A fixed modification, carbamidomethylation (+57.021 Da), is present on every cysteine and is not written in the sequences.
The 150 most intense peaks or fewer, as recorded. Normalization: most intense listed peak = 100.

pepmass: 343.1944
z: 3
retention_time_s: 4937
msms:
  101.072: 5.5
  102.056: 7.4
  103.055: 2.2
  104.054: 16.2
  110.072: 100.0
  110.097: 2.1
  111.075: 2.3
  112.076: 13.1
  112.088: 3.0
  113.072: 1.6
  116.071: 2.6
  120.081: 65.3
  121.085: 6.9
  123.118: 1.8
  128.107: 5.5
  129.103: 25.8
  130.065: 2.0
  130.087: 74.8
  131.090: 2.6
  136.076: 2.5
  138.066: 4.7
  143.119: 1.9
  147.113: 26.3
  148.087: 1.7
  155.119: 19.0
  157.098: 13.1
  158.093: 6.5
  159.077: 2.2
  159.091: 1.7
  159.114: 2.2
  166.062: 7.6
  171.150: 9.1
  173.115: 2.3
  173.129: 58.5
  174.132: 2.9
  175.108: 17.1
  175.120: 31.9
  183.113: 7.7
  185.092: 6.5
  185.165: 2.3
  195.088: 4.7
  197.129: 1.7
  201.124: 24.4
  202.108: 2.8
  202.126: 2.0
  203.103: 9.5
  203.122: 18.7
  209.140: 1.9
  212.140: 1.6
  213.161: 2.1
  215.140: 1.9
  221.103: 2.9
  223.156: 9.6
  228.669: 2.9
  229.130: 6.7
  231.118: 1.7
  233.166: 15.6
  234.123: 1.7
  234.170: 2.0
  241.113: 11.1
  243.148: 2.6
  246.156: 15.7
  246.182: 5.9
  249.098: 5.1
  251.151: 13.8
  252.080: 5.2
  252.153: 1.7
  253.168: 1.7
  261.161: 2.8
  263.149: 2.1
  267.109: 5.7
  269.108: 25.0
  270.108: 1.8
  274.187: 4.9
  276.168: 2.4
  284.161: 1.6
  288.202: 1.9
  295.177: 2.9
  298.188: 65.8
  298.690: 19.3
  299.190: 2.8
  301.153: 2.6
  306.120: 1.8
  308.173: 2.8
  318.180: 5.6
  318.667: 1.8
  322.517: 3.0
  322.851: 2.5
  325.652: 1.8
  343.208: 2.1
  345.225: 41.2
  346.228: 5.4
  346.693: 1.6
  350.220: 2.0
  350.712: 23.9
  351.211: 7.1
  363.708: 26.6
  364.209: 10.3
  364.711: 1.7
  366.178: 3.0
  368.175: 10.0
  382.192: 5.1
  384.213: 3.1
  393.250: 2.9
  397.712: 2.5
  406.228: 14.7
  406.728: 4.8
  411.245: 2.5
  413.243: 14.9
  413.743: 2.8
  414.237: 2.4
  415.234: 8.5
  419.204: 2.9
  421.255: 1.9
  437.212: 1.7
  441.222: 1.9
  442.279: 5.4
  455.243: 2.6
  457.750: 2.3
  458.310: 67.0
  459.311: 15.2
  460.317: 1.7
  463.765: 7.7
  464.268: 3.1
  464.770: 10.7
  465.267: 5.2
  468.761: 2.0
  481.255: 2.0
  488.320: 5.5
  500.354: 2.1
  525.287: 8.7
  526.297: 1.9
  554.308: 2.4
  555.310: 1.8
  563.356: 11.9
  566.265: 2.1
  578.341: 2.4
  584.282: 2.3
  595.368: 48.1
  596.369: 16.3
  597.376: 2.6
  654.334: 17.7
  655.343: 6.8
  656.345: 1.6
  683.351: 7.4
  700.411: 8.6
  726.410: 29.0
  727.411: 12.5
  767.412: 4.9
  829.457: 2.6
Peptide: TTVMHLVAR
Confidence in the match: 99%
Other contenders: none
PTMs: none
Molecular formula: C44H78N14O12S
Error: -3.0 ppm
Cleavages seen: 8 of 8
Protein: Ubiquitin-like protein 3 (UBL3, O95164)
Location: 83-91
Protein's organism: Homo sapiens
Observed mass: 1026.561 Da
Order not fixed by the main ion series: none
Fragment ions: 175.12 y1 +R; 246.16 y2 +A; 345.23 y3 +V; 173.12 y3^2+; 458.31 y4 +L; 595.37 y5 +H; 298.19 y5^2+; 726.41 y6 +M; 363.71 y6^2+; 413.24 y7^2+ +V; 463.77 y8^2+ +T; 203.10 b2 +TT; 683.35 b6; 158.09 y1-NH3; 229.13 y2-NH3; 578.34 y5-NH3; 185.09 b2-H2O; 284.16 b3-H2O; 175.11 a2; 173.13 internal TV-CO; 183.11 internal TV-H2O; 185.17 internal LV-CO; 201.12 internal TV; 203.12 internal VM-CO; 213.16 internal LV; 223.16 internal HL-CO; 231.12 internal VM; 241.11 internal MH-CO; 251.15 internal HL; 269.11 internal MH; 350.22 internal HLV; 368.18 internal VMH; 382.19 internal MHL; 421.26 internal HLVA; 104.05 imm M; 110.07 imm H; 112.09 imm R-NH3; 111.08 imm H isotope; 174.13 internal TV-CO isotope; 202.13 internal TV isotope; 252.15 internal HL isotope; 298.69 y5^2+ isotope; 299.19 y5^2+ 2nd isotope; 346.23 y3 isotope; 364.21 y6^2+ isotope; 364.71 y6^2+ 2nd isotope; 413.74 y7^2+ isotope; 459.31 y4 isotope; 460.32 y4 2nd isotope; 464.27 y8^2+ isotope; 596.37 y5 isotope; 597.38 y5 2nd isotope; 727.41 y6 isotope
Further peaks fit a co-eluting peptide: VVEHGLFVK (3+, m/z 343.20): 147.11 y1; 246.18 y2; 393.25 y3; 563.36 y5; 700.41 y6; 829.46 y7

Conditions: In terms of species, the sample is from Homo sapiens. Recorded for this sample: material: cells; extract: HLA class I bound peptides (immunoprecipitation); fraction: SCX fraction 3. The fragments were produced by HCD.